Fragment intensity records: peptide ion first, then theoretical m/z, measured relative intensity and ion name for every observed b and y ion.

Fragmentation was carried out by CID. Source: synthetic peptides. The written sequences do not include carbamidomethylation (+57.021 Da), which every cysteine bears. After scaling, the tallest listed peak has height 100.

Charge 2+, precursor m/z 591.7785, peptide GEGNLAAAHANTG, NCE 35
• 177.087 (4) y2
• 187.071 (3) b2
• 244.093 (1) b3
• 285.635 (2) y6 2+
• 291.130 (2) y3
• 358.136 (6) b4
• 362.167 (2) y4
• 471.220 (29) b5
• 498.746 (7) y11 2+
• 499.226 (27) y5
• 503.739 (14) b11 2+
• 542.257 (13) b6
• 554.263 (43) b12 2+
• 570.263 (29) y6
• 613.294 (6) b7
• 641.300 (65) y7
• 684.331 (7) b8
• 712.337 (100) y8
• 821.390 (12) b9
• 825.421 (18) y9
• 892.427 (10) b10
• 939.464 (3) y10
• 996.486 (12) y11
• 1006.470 (26) b11

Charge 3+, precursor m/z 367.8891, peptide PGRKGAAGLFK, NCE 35
• 147.113 (20) y1
• 155.081 (1) b2
• 220.142 (9) b4 2+
• 248.653 (4) b5 2+
• 268.166 (2) y5 2+
• 284.172 (13) b6 2+
• 294.181 (11) y2
• 303.684 (1) y6 2+
• 311.183 (4) b3
• 319.690 (21) b7 2+
• 332.195 (1) y7 2+
• 348.201 (7) b8 2+
• 396.242 (4) y8 2+
• 404.743 (58) b9 2+
• 407.265 (4) y3
• 439.278 (13) b4
• 464.287 (69) y4
• 474.293 (4) y9 2+
• 478.277 (100) b10 2+
• 496.299 (3) b5
• 502.804 (46) y10 2+
• 535.324 (12) y5
• 567.336 (6) b6
• 606.361 (3) y6
• 638.373 (4) b7
• 663.382 (5) y7
• 695.395 (3) b8
• 808.479 (3) b9

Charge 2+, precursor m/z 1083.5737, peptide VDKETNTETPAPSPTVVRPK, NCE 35
• 400.267 (2) y3
• 472.240 (4) b4
• 499.335 (4) y4
• 573.288 (2) b5
• 574.843 (1) y11 2+
• 598.404 (3) y5
• 642.309 (2) b12 2+
• 685.825 (2) b13 2+
• 687.331 (5) b6
• 699.451 (2) y6
• 788.378 (4) b7
• 796.504 (17) y7
• 797.433 (9) y15 2+
• 847.957 (10) y16 2+
• 883.536 (5) y8
• 883.944 (3) b17 2+
• 912.479 (7) y17 2+
• 917.421 (8) b8
• 961.995 (7) b18 2+
• 976.526 (67) y18 2+
• 980.589 (41) y9
• 1010.521 (5) b19 2+
• 1018.469 (17) b9
• 1034.039 (10) y19 2+
• 1051.626 (10) y10
• 1148.679 (100) y11
• 1186.559 (9) b11
• 1249.726 (33) y12
• 1370.643 (5) b13
• 1378.769 (12) y13
• 1479.817 (8) y14
• 1593.859 (6) y15
• 1694.907 (7) y16
• 1766.881 (4) b17
• 1823.950 (1) y17

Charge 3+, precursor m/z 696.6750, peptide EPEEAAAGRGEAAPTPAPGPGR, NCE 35
• 242.137 (5) y5 2+
• 326.182 (19) y7 2+
• 329.193 (2) y3
• 376.706 (2) y8 2+
• 386.215 (2) y4
• 425.233 (74) y9 2+
• 460.751 (12) y10 2+
• 483.267 (34) y5
• 484.725 (9) b10 2+
• 485.188 (2) b4
• 496.270 (3) y11 2+
• 549.247 (2) b11 2+
• 554.305 (3) y6
• 556.225 (2) b5
• 560.791 (2) y12 2+
• 584.765 (6) b12 2+
• 589.302 (2) y13 2+
• 620.284 (51) b13 2+
• 627.262 (1) b6
• 651.357 (69) y7
• 667.352 (2) y14 2+
• 668.810 (1) b14 2+
• 719.334 (15) b15 2+
• 731.381 (15) y16 2+
• 752.405 (8) y8
• 766.900 (18) y17 2+
• 767.860 (3) b16 2+
• 802.419 (8) y18 2+
• 803.379 (10) b17 2+
• 849.458 (100) y9
• 851.905 (9) b18 2+
• 866.940 (4) y19 2+
• 920.495 (5) y10
• 931.461 (3) y20 2+
• 991.532 (3) y11
• 1168.523 (2) b12
• 1239.560 (14) b13

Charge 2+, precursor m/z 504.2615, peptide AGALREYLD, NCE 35
• 200.103 (3) b3
• 247.129 (19) y2
• 313.187 (2) b4
• 381.201 (13) b7 2+
• 410.192 (4) y3
• 437.743 (100) b8 2+
• 440.232 (6) y7 2+
• 468.743 (4) y8 2+
• 469.288 (15) b5
• 539.235 (3) y4
• 598.331 (9) b6
• 695.336 (11) y5
• 761.394 (55) b7
• 808.420 (6) y6
• 874.478 (38) b8
• 879.457 (3) y7

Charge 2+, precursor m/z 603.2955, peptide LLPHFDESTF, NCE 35
• 227.175 (22) b2
• 267.134 (20) y2
• 354.166 (6) y3
• 461.287 (8) b4
• 470.232 (2) b8 2+
• 483.209 (3) y4
• 490.211 (30) y8 2+
• 520.756 (35) b9 2+
• 546.753 (2) y9 2+
• 608.355 (2) b5
• 723.382 (9) b6
• 745.304 (7) y6
• 852.425 (24) b7
• 882.363 (1) y7
• 939.457 (31) b8
• 979.416 (100) y8
• 1040.505 (56) b9

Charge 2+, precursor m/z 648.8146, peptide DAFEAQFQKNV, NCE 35
• 232.129 (8) y2
• 334.140 (4) b3
• 360.224 (12) y3
• 463.182 (7) b4
• 488.283 (6) y4
• 533.254 (14) b9 2+
• 534.219 (7) b5
• 555.783 (14) y9 2+
• 590.275 (41) b10 2+
• 591.301 (100) y10 2+
• 635.351 (11) y5
• 662.278 (7) b6
• 763.410 (5) y6
• 809.346 (7) b7
• 834.447 (7) y7
• 937.405 (19) b8
• 963.489 (5) y8
• 1065.500 (23) b9
• 1179.543 (3) b10
• 1181.595 (7) y10

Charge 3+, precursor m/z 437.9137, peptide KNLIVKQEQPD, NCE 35
• 231.098 (92) y2
• 284.694 (3) b5 2+
• 348.742 (5) b6 2+
• 356.229 (3) b3
• 359.156 (3) y3
• 372.680 (2) y6 2+
• 412.771 (2) b7 2+
• 469.313 (12) b4
• 477.293 (10) b8 2+
• 541.322 (100) b9 2+
• 568.382 (24) b5
• 589.848 (3) b10 2+
• 744.352 (3) y6

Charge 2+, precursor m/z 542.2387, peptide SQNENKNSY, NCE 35
• 182.081 (34) y1
• 216.098 (38) b2
• 269.113 (45) y2
• 330.141 (7) b3
• 383.156 (17) y3
• 434.693 (31) y7 2+
• 451.702 (100) b8 2+
• 459.183 (24) b4
• 498.723 (7) y8 2+
• 511.251 (45) y4
• 573.226 (10) b5
• 625.294 (28) y5
• 701.321 (17) b6
• 754.337 (17) y6
• 815.364 (45) b7
• 868.380 (79) y7
• 902.396 (55) b8

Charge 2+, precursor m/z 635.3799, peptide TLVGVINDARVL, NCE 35
• 215.139 (14) b2
• 231.170 (11) y2
• 314.207 (9) b3
• 371.229 (7) b4
• 387.271 (14) y3
• 400.735 (2) y7 2+
• 450.269 (1) y8 2+
• 458.309 (13) y4
• 470.297 (27) b5
• 478.780 (1) y9 2+
• 520.298 (100) b10 2+
• 528.314 (49) y10 2+
• 569.833 (86) b11 2+
• 573.336 (10) y5
• 583.381 (21) b6
• 584.856 (7) y11 2+
• 687.378 (45) y6
• 697.424 (5) b7
• 800.462 (72) y7
• 812.451 (9) b8
• 883.488 (8) b9
• 899.531 (12) y8
• 956.552 (43) y9
• 1039.589 (44) b10
• 1055.621 (23) y10
• 1138.658 (3) b11

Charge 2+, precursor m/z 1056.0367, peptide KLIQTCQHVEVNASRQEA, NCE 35
• 355.270 (5) b3
• 483.329 (5) b4
• 584.377 (5) b5
• 590.289 (15) y5
• 661.326 (10) y6
• 725.877 (5) b12 2+
• 744.407 (5) b6
• 761.396 (5) b13 2+
• 775.369 (23) y7
• 872.466 (5) b7
• 874.438 (23) y8
• 878.905 (8) y15 2+
• 882.962 (8) b15 2+
• 935.447 (21) y16 2+
• 946.992 (10) b16 2+
• 991.989 (59) y17 2+
• 1003.480 (100) y9
• 1009.525 (10) b8
• 1011.513 (67) b17 2+
• 1102.549 (18) y10
• 1108.593 (18) b9
• 1237.636 (13) b10
• 1239.608 (26) y11
• 1336.704 (13) b11
• 1367.666 (10) y12
• 1450.747 (8) b12
• 1521.784 (10) b13
• 1527.697 (13) y13
• 1608.816 (3) b14
• 1628.745 (15) y14
• 1756.803 (5) y15

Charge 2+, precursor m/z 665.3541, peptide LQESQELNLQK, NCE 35
• 242.150 (36) b2
• 275.171 (8) y2
• 371.193 (24) b3
• 372.716 (8) y6 2+
• 388.255 (20) y3
• 436.745 (8) y7 2+
• 458.225 (8) b4
• 502.298 (76) y4
• 544.783 (4) y9 2+
• 586.283 (24) b5
• 608.812 (48) y10 2+
• 615.382 (32) y5
• 715.326 (12) b6
• 744.425 (28) y6
• 828.410 (24) b7
• 872.484 (12) y7
• 942.453 (12) b8
• 959.516 (44) y8
• 1055.537 (12) b9
• 1088.558 (100) y9
• 1183.595 (16) b10

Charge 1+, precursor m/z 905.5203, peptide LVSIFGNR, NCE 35
• 289.162 (3) y2
• 300.192 (97) b3
• 346.183 (52) y3
• 413.276 (94) b4
• 493.252 (100) y4
• 560.344 (39) b5
• 606.336 (48) y5
• 617.366 (35) b6
• 693.368 (32) y6
• 731.409 (19) b7
• 792.436 (16) y7